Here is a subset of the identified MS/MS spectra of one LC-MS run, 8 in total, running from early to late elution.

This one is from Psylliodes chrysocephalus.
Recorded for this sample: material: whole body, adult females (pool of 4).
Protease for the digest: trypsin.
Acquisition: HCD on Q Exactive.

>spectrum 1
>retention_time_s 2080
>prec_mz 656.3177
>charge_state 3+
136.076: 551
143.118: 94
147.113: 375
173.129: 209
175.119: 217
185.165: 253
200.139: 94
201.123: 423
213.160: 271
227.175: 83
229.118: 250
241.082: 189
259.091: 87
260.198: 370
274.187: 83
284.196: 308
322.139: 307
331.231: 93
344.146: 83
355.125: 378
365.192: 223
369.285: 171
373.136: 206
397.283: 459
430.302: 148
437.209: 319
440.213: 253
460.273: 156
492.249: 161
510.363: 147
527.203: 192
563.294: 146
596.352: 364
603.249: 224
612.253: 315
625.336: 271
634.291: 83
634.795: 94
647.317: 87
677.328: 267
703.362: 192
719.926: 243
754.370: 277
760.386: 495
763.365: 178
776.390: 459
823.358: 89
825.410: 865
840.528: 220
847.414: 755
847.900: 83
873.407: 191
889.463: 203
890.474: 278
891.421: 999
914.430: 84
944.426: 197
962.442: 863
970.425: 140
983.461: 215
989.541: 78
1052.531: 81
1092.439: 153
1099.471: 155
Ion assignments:
147.113  y1
260.198  y2
331.231  y3
344.146  internal DID
355.125  internal NEE-H2O
373.136  internal NEE
437.209  b9-H2O++
460.273  y4
677.328  b7
703.362  y6
760.386  y7
776.390  b8
847.414  y8
873.407  b9-H2O
891.421  b9
944.426  y9-H2O
962.442  y9
Leading candidate: GATDKGFVDIDSGNEEALK as its M+1 isotope
Reliability: high, 99%
Mods: none
Elemental formula: C83H132N22O33
Monoisotopic mass: 1964.9327 Da
Bonds covered: 11 of 18
Taxon: Psylliodes chrysocephalus

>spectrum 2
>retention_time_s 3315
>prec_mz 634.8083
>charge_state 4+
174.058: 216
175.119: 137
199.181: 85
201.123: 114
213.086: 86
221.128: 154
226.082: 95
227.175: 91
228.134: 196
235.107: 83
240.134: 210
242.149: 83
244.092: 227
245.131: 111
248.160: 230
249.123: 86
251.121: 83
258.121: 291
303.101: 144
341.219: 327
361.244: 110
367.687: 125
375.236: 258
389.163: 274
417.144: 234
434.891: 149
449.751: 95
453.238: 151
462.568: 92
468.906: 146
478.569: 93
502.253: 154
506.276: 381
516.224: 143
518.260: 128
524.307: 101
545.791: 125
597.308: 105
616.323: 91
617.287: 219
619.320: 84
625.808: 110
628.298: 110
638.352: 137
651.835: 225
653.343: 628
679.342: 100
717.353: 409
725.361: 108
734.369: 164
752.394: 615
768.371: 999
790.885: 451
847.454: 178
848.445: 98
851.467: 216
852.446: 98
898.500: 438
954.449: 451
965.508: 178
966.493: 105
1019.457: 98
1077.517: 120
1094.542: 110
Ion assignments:
175.119  y1
201.123  internal SL
213.086  internal DP
245.131  y4-NH3++
367.687  b6++
375.236  y3
434.891  b11+++
478.569  b12+++
506.276  y4
545.791  b9++
597.308  b5
651.835  b11++
653.343  y5
717.353  b12++
734.369  b6
768.371  y6
790.885  b13++
847.454  b7
954.449  y7
Leading candidate: RNPQTHLKDPDMFWDFMSLR as its M+2 isotope
Reliability: high, 99%
Mods: none
Elemental formula: C113H168N32O31S2
Monoisotopic mass: 2533.1995 Da
Bonds covered: 12 of 19
Taxon: Psylliodes chrysocephalus

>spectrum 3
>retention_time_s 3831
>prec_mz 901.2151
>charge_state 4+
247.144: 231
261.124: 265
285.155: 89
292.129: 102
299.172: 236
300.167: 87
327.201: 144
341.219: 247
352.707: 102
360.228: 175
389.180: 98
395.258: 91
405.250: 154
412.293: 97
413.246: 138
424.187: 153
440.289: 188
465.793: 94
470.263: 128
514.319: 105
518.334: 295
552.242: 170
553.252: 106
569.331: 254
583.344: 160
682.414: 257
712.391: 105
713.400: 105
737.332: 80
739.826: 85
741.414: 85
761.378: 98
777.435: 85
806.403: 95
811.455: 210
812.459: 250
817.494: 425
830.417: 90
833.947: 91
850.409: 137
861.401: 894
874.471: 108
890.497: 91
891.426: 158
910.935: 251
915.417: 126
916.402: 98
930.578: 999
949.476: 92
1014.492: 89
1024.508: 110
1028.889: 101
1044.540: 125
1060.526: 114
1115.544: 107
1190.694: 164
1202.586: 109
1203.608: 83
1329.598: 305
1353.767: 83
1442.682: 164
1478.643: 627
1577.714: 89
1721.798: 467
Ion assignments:
247.144  b5-NH3++
261.124  internal PY
285.155  b3
292.129  internal YQ
299.172  internal ANL
300.167  internal GNK
327.201  internal NLV
352.707  b7++
389.180  internal PQY
405.250  internal PPPI
413.246  b4
424.187  internal PYY
465.793  b9++
514.319  b10++
518.334  internal PPPIL
552.242  internal PYYQ
741.414  b13++
806.403  y7
817.494  b8
833.947  b15++
861.401  y15++
890.497  b16++
910.935  y16++
930.578  b9
1024.508  y18++
1115.544  y10
1190.694  b11
1202.586  y11
1353.767  b12
1721.798  y15
Leading candidate: IGNKPPPILPYYQANLVPQYMSATHSNVFDPK as its M+2 isotope
Reliability: high, 98%
Mods: none
Elemental formula: C167H251N41O46S
Monoisotopic mass: 3598.8283 Da
Bonds covered: 16 of 31
Taxon: Psylliodes chrysocephalus

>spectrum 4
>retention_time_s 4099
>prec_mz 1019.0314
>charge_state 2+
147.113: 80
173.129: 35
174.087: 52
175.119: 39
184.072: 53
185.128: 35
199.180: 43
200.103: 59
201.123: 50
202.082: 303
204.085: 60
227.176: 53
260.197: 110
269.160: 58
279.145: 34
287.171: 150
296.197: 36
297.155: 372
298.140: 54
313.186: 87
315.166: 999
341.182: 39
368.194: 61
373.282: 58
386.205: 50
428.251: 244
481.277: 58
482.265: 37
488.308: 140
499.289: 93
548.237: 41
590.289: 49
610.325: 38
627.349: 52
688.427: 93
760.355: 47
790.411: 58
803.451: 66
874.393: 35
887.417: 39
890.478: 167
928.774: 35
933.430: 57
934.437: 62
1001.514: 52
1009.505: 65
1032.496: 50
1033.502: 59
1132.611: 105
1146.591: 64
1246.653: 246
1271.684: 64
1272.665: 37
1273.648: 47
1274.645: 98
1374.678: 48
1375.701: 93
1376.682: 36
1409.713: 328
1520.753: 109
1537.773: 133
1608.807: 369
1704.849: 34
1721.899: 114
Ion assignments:
147.113  y1
173.129  internal SI-CO
174.087  a2
184.072  b2-H2O
185.128  internal IA
199.180  internal II-CO
200.103  internal AQ
201.123  internal SI
202.082  b2
227.176  internal II
260.197  y2
287.171  a3
297.155  b3-H2O
298.140  b3-NH3
313.186  internal IAQ
315.166  b3
373.282  y3
428.251  b4
481.277  b5-H2O
482.265  b5-NH3
488.308  y4
499.289  b5
610.325  b6-NH3
627.349  b6
688.427  y6
790.411  b7
803.451  y7
887.417  b8-NH3
890.478  y8
1001.514  y9-H2O
1132.611  y10
1146.591  b10
1246.653  y11
1409.713  y12
1520.753  y13-NH3
1537.773  y13
1608.807  y14
1721.899  y15
Leading candidate: NSIIAQYNIESDTVDILK as its M+1 isotope
Reliability: high, 99%
Mods: none
Elemental formula: C89H146N22O32
Monoisotopic mass: 2035.0474 Da
Bonds covered: 14 of 17
Taxon: Psylliodes chrysocephalus

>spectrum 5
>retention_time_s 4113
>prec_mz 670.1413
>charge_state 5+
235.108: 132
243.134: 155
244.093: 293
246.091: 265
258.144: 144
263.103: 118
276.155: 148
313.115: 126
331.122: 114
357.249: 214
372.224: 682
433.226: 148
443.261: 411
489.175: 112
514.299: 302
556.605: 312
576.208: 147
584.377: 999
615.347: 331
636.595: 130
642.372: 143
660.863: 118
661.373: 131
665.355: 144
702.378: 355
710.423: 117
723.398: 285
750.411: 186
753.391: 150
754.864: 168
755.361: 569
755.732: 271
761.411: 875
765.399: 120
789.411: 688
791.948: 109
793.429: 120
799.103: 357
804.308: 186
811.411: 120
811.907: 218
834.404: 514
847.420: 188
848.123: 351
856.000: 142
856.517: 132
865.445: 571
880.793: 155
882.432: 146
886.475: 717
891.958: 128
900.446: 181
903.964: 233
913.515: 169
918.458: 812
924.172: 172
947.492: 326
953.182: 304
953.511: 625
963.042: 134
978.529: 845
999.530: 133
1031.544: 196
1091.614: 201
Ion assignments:
246.091  b2
258.144  y2-H2O
276.155  y2
489.175  b4
576.208  b5
584.377  y10++
642.372  y16+++
710.423  y12++
723.398  y18+++
761.411  y19+++
791.948  y13++
799.103  y20+++
804.308  b7
848.123  y21+++
856.000  y14++
886.475  y22+++
913.515  y15++
924.172  y23+++
953.182  y24+++
953.511  y24+++ 13C
963.042  y16++
Leading candidate: NMNESIDFLNNEVDKYHDVRPIISIIEK as its M+1 isotope
Reliability: fairly high, 85%
Runners-up: NMNESIDFLN[Deamidated]NEVDKYHDVRPIISIIEK (very low, 5%); NMNESIDFLNN[Deamidated]EVDKYHDVRPIISIIEK (very low, 5%)
Either deamidation, or the instrument picked a heavier isotope.
Mods: none
Elemental formula: C147H233N39O48S
Monoisotopic mass: 3344.6711 Da
Bonds covered: 15 of 27
Taxon: Psylliodes chrysocephalus

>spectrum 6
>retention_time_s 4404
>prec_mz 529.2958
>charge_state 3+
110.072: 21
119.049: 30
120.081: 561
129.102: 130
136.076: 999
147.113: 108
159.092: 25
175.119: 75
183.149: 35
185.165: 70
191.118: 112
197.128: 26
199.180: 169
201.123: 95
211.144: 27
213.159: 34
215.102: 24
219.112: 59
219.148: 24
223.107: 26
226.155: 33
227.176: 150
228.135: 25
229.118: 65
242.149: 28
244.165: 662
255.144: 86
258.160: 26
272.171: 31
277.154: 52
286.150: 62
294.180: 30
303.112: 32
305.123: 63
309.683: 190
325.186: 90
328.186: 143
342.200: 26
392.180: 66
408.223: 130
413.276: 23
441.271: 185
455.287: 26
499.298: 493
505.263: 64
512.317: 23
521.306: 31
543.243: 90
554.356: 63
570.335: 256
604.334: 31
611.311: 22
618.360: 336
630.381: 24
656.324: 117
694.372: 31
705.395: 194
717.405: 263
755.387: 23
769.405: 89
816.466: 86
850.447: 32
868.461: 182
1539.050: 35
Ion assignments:
120.081  imm. F
129.102  y1-H2O
136.076  imm. Y
147.113  y1
183.149  internal PI-CO
185.165  internal LV-CO
199.180  a2
201.123  internal DI-CO
211.144  internal PI
213.159  internal LV
215.102  internal VD
227.176  b2
228.135  internal IN
229.118  internal DI
277.154  y2-NH3
294.180  y2
309.683  y5++
325.186  internal PIN
328.186  internal LVD
392.180  internal DIY
408.223  y3
413.276  a4
441.271  b4
521.306  y4
554.356  b5
618.360  y5
705.395  y6
850.447  y7-H2O
868.461  y7
Leading candidate: ILVDIYYSPINFK as its M+1 isotope
Reliability: high, 99%
Mods: none
Elemental formula: C78H117N15O20
Monoisotopic mass: 1583.8599 Da
Bonds covered: 10 of 12
Taxon: Psylliodes chrysocephalus

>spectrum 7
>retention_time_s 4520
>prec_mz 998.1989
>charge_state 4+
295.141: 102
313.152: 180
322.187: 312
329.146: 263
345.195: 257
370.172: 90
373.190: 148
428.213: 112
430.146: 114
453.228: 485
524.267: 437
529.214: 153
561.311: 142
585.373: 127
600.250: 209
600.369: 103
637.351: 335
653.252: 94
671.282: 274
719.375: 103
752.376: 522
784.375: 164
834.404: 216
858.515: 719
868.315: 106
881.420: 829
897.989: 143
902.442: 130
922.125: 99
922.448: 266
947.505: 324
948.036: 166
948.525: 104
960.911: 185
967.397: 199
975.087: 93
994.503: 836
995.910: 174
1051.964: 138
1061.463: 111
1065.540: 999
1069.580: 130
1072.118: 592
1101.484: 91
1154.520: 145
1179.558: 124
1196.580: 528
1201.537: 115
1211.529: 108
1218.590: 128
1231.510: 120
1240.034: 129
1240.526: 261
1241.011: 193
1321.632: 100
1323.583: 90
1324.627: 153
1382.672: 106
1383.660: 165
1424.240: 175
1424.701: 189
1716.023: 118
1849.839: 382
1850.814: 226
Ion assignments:
295.141  internal PSQ-H2O
313.152  internal PSQ
322.187  y2
345.195  a4
370.172  internal GPSQ
373.190  b4
453.228  y3
524.267  y4
637.351  y5
752.376  y6
881.420  y7
902.442  b9
960.911  b18++
994.503  y8
995.910  b19-NH3++
1051.964  b20-H2O++
1065.540  y9
1179.558  y10-NH3
1196.580  y10
1231.510  b24-NH3++
1240.034  b24++
1240.526  b24++ 13C
1323.583  b12
1324.627  y11
Leading candidate: MGAISQSNINFC[Carbamidomethyl]GSHC[Carbamidomethyl]GVSIGEDGPSQMALEDLAMFR as its M+3 isotope
Reliability: fairly high, 90%
Mods: carbamidomethylation on C12 and carbamidomethylation on C16
Elemental formula: C165H260N48O57S5
Monoisotopic mass: 3985.7525 Da
Bonds covered: 15 of 36
Taxon: Psylliodes chrysocephalus

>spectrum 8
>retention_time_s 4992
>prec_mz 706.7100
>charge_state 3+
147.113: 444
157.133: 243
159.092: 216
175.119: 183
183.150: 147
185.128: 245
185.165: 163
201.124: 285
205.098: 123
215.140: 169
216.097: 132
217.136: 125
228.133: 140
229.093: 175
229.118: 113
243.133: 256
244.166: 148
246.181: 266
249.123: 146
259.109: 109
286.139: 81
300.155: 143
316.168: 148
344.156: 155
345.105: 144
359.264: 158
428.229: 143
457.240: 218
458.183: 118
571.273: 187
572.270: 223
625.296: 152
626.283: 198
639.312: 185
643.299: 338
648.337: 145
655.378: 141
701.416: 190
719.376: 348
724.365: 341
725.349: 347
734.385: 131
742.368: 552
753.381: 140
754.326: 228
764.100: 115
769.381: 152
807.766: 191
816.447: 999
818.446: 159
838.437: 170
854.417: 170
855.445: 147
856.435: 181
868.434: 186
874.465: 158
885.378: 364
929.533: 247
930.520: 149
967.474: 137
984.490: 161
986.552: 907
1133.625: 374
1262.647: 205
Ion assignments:
147.113  y1
201.124  internal LD-CO
205.098  internal FG
215.140  internal IE-CO
216.097  b2
228.133  internal NL
229.118  internal LD
243.133  internal IE
246.181  y2
286.139  internal DAV
300.155  internal LDA
344.156  b3
345.105  internal DDN
359.264  y3
457.240  b4
572.270  b5
625.296  b6-H2O
626.283  b6-NH3
643.299  b6
701.416  y6
724.365  b7-H2O
725.349  b7-NH3
742.368  b7
816.447  y7
838.437  b8-NH3
855.445  b8
929.533  y8
967.474  b9-NH3
984.490  b9
986.552  y9
1133.625  y10
1262.647  y11
Leading candidate: NTQLDAVIEFGIDDNLLVK as its M+1 isotope
Reliability: high, 99%
Mods: none
Elemental formula: C94H153N23O32
Monoisotopic mass: 2116.1052 Da
Bonds covered: 15 of 18
Taxon: Psylliodes chrysocephalus